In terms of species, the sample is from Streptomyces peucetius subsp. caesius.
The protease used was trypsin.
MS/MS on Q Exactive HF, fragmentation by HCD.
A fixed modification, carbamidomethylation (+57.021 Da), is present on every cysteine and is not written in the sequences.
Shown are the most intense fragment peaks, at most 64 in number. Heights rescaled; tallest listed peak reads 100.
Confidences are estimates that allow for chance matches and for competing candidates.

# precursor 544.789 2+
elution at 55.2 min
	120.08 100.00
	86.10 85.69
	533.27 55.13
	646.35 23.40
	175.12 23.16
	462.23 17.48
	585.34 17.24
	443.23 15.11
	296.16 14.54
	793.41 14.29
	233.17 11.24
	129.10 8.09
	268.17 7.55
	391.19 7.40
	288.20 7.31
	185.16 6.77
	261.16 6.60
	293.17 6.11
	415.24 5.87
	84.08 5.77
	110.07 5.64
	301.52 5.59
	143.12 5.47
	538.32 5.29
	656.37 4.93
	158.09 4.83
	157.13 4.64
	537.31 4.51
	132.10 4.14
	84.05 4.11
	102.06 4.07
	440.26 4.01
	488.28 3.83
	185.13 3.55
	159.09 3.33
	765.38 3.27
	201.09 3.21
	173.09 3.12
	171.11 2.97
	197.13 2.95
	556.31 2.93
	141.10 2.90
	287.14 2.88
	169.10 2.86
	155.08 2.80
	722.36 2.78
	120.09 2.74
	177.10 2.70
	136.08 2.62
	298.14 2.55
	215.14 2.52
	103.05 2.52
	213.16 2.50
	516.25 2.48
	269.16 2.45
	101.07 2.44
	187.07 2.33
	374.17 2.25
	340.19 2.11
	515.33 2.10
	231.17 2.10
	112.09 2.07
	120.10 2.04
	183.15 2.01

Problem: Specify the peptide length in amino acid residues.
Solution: It contains 10 residues.

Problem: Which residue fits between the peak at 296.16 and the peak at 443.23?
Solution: A gap of 147.07 fits phenylalanine (F), residue mass 147.07.

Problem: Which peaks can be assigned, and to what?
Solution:
175.12,y1
391.19,y3
462.23,y4
533.27,y5
646.35,y6
793.41,y7
296.16,b3
443.23,b4
556.31,b5
158.09,y1-NH3
287.14,y2-NH3
374.17,y3-NH3
516.25,y5-NH3
84.05,a1
155.08,a2
268.17,a3
415.24,a4
157.13,internal AI-CO
185.13,internal AI
233.17,internal IF-CO
261.16,internal IF
86.10,L/I immonium
101.07,Q immonium
102.06,E immonium
112.09,R-NH3 immonium
120.08,F immonium

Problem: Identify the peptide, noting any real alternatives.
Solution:
- (pyro)-QAIFLAASER, 99%

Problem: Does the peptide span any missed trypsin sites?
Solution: None were missed.

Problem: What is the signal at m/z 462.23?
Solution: The peak at m/z 462.23 is y4: the last 4 residues (ASER), charge 1+.